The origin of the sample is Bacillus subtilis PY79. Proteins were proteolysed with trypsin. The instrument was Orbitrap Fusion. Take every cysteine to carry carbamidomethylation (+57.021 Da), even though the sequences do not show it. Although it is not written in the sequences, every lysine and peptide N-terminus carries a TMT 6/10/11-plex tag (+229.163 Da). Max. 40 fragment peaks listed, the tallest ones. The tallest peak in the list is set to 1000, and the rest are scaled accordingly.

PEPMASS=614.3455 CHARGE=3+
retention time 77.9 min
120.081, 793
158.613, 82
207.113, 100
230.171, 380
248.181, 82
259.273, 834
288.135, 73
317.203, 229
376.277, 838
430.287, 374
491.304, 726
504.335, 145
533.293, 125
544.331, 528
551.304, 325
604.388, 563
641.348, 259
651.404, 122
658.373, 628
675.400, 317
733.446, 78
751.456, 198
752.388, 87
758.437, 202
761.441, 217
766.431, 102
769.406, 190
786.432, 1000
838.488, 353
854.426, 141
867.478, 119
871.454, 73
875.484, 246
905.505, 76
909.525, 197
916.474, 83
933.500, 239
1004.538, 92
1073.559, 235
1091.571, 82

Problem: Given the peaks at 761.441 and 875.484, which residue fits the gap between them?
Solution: gap=114.043; residue=asparagine (N); residue mass=114.043

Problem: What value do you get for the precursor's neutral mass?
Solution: M = (m/z − 1.00728) × 3 = 1840.015 Da.

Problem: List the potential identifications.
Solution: FSSPLNVTDFQK (firm)

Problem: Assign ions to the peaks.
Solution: imm. F (120.081) | tag ion (230.171) | y1 (376.277) | y2 (504.335) | b3-H2O (533.293) | b3 (551.304) | y3 (651.404) | a5 (733.446) | b5 (761.441) | y4 (766.431) | y5 (867.478) | b6 (875.484)